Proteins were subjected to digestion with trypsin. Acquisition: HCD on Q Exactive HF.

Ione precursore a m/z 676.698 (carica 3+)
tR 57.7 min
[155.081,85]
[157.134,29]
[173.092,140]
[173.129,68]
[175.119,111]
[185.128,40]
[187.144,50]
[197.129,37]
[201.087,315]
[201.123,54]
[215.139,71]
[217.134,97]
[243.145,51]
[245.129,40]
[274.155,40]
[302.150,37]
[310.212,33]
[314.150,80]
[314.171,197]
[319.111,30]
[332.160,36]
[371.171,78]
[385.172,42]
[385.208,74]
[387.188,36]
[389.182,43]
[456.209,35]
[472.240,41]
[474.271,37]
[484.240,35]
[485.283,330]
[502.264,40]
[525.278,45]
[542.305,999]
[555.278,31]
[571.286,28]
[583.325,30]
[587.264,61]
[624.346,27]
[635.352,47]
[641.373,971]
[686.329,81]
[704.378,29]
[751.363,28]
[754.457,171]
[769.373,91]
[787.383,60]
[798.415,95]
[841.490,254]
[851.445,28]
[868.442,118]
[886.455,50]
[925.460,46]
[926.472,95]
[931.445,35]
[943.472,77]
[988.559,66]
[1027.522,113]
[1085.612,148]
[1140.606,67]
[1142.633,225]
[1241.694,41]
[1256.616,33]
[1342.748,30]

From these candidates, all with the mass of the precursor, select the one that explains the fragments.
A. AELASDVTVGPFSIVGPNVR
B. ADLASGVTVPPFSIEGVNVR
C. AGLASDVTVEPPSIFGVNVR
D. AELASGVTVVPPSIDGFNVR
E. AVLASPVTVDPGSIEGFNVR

Selected: A, AELASDVTVGPFSIVGPNVR.

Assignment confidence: 99%
Peak identities:
- y5, 542.31
- y6, 641.37
- y4, 485.28
- b2, 201.09
- y8, 841.49
- y11, 1142.63
- b3, 314.17
- y7, 754.46
- y10, 1085.61
- a2, 173.09
- b9-18, 868.44
- y1, 175.12
- PF-28 internal, 217.13
- b8-18, 769.37
- GP internal, 155.08
- b7, 686.33
- PFS-18 internal, 314.15
- b10, 943.47
- b4, 385.21
- VT-28 internal, 173.13
- y9, 988.56
- b6, 587.26
- b8, 787.38
- VT internal, 201.12
- y4^2, 243.15
- b9, 886.46
- b10-18, 925.46
- y5-17, 525.28
- GPFS internal, 389.18
- y12, 1241.69
- b5, 472.24
- PF internal, 245.13
- LA internal, 185.13
- GPF internal, 302.15
- LASD internal, 387.19
- PFS internal, 332.16
- b13-18, 1256.62
- y13, 1342.75
- LA-28 internal, 157.13
- y6-17, 624.35